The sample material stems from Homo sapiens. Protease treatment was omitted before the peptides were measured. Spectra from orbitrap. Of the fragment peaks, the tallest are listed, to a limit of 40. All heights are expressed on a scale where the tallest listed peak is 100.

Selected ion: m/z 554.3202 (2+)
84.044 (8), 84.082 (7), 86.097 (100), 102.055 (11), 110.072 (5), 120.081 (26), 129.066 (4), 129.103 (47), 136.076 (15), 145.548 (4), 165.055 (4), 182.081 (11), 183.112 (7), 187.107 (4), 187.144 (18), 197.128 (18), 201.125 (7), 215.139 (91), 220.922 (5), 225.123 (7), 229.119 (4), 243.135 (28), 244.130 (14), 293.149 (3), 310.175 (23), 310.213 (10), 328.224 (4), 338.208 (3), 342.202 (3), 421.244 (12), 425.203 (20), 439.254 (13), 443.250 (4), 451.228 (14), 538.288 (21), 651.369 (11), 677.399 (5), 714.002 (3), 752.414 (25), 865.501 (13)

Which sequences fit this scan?
#1 EIITILDKY 99%

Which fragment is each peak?
84.044	imm E-H2O
84.082	imm K-NH3
86.097	imm L/I
102.055	a1
136.076	imm Y
182.081	y1
201.125	int LD-CO
215.139	a2
225.123	b2-H2O
229.119	int LD
243.135	b2
244.130	int DK
293.149	y2-NH3
310.175	y2
328.224	a3
338.208	b3-H2O
342.202	int ILD
425.203	y3
439.254	b4-H2O
443.250	int TILD
538.288	y4
651.369	y5
752.414	y6
865.501	y7

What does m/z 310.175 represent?
The ion y2 accounts for m/z 310.175: the last 2 residues (KY), charge 1+.

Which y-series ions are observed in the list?
y1, y2, y3, y4, y5, y6 and y7.

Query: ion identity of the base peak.
m/z 86.097 is imm L/I: the immonium ion of leucine or isoleucine.

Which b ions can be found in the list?
b2.